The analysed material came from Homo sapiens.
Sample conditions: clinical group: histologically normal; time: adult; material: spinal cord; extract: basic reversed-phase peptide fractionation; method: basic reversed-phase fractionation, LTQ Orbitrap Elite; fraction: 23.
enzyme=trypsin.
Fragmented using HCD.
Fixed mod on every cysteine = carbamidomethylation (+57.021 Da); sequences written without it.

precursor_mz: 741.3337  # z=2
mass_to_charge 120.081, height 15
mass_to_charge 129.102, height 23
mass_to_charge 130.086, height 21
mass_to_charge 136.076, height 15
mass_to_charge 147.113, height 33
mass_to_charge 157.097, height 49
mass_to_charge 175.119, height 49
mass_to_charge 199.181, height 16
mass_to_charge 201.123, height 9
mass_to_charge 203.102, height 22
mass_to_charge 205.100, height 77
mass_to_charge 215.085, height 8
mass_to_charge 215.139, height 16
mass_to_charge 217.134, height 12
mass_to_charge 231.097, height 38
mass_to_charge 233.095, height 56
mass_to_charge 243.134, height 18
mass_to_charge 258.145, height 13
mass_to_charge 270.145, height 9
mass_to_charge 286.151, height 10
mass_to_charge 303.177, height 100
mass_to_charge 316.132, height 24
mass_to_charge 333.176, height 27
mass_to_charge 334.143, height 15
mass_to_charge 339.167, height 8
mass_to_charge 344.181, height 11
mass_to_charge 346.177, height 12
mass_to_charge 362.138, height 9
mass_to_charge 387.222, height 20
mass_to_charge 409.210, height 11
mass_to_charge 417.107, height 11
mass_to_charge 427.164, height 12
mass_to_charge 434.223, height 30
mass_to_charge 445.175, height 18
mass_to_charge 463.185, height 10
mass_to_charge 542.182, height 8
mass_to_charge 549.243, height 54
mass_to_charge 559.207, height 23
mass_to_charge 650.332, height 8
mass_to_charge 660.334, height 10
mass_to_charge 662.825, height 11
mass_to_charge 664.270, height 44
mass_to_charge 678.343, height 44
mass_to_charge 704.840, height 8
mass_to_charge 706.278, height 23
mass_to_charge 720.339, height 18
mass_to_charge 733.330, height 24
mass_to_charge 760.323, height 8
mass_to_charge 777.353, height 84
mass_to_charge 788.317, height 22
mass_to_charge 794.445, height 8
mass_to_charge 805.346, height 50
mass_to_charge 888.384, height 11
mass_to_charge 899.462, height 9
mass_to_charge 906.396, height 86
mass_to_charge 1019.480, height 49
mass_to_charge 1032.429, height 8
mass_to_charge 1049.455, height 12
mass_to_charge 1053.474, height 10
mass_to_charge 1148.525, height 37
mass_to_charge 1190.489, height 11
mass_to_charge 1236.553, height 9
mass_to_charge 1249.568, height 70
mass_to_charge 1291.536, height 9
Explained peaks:
y1 175.119
y2 303.177
y4 549.243
y5 664.270
y6 777.353
y7 906.396
y8 1019.480
y9 1148.525
y10 1249.568
b2 233.095
b3 334.143
b4 463.185
y2-NH3 286.151
y6-NH3 760.323
y7-H2O 888.384
b2-H2O 215.085
b3-H2O 316.132
b4-H2O 445.175
a2 205.100
TE-CO internal 203.102
EL-CO internal 215.139
TE internal 231.097
EL internal 243.134
TEL internal 344.181
MTE internal 362.138
Possible identities:
1. TMTELEIDMN(+0.98)QR, 98%
Elemental formula: C59H100N16O24S2 | Share of listed intensity explained: 58% | From protein: Ubiquitin carboxyl-terminal hydrolase 5 (USP5, P45974) | Residues the ladder does not order: T1-M2, M9-N10